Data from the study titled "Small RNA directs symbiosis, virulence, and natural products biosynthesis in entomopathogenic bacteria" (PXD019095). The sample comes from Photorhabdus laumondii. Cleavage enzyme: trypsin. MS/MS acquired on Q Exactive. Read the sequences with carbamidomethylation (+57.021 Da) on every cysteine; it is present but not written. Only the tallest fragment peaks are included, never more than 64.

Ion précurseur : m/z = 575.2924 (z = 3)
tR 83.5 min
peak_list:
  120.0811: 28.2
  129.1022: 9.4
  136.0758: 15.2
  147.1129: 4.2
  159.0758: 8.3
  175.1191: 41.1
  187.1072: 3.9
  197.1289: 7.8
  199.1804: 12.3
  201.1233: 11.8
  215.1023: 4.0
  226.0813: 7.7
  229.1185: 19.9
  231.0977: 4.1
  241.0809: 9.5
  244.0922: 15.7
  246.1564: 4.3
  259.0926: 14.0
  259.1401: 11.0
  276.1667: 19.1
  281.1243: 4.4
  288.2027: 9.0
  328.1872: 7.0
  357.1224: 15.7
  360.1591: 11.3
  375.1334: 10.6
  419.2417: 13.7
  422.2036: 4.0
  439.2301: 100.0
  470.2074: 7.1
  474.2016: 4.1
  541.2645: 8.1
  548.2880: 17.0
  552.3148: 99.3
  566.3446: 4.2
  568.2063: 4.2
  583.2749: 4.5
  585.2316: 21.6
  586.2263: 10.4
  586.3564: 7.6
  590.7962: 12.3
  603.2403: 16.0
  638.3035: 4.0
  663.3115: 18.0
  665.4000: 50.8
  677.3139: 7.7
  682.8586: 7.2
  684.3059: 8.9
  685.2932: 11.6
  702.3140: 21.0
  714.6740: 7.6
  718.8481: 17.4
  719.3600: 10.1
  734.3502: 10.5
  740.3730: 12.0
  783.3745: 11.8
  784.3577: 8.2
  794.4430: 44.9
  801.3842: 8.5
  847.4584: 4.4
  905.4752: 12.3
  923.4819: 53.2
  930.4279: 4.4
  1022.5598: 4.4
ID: ENMLDVVEELIYTR [firm]
Chemical formula: C75H122N18O26S
Calculated mass: 1722.8498 Da
Precursor error: +3.2 ppm
Cleavages seen: 11 of 13
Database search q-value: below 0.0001
Protein: TetR family transcriptional regulator (GPY51_18795, A0A6L9JNC5)
Protein positions: 21-34
Species: Photorhabdus laumondii
Neutral mass: 1722.855 Da
Residues whose order the peaks leave open: E1-N2, L4-D5
Peak assignments: 175.1191 [y1], 276.1667 [y2], 439.2301 [y3], 552.3148 [y4], 665.4000 [y5], 794.4430 [y6], 923.4819 [y7], 1022.5598 [y8], 244.0922 [b2], 375.1334 [b3], 603.2403 [b5], 702.3140 [b6], 801.3842 [b7], 930.4279 [b8], 259.1401 [y2-NH3], 422.2036 [y3-NH3], 905.4752 [y7-H2O], 226.0813 [b2-H2O], 357.1224 [b3-H2O], 470.2074 [b4-H2O], 585.2316 [b5-H2O], 684.3059 [b6-H2O], 685.2932 [b6-NH3], 783.3745 [b7-H2O], 784.3577 [b7-NH3], 187.1072 [int DV-CO], 201.1233 [int LD-CO], 215.1023 [int DV], 229.1185 [int LD], 231.0977 [int EE-CO], 241.0809 [int EE-H2O], 259.0926 [int EE], 328.1872 [int LDV], 360.1591 [int MLD], 474.2016 [int NMLD], 136.0758 [imm(Y)], 586.2263 [b5-H2O M+1]